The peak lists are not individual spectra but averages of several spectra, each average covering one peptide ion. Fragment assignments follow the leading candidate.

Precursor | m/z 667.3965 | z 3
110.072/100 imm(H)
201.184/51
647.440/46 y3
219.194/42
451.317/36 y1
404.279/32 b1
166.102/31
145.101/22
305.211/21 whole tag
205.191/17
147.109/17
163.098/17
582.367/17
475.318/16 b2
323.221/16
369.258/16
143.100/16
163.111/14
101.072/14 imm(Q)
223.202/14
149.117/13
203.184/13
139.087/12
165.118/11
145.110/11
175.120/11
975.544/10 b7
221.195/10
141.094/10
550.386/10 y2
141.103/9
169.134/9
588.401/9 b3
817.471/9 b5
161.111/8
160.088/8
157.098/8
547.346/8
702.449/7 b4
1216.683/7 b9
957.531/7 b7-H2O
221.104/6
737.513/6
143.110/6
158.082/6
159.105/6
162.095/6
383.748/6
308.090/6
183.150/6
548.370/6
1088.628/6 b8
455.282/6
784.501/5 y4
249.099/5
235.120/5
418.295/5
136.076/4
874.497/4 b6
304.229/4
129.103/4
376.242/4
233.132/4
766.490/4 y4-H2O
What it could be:
1. [+304.2054]-VALNN[+0.9840]GTLQHPVK[+304.2054] (98%)
Chemical formula: C75[13C]14H150N24[15N]2O25; Calculated monoisotopic mass: 1999.1676 Da; Share of listed intensity explained: 39%; Protein: Small ribosomal subunit protein uS5 (rpsE, P0A7W1); Residues: 74-86; Order not fixed by the main ion series: none

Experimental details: The biological source of the sample is Escherichia coli. The fragments were produced by HCD.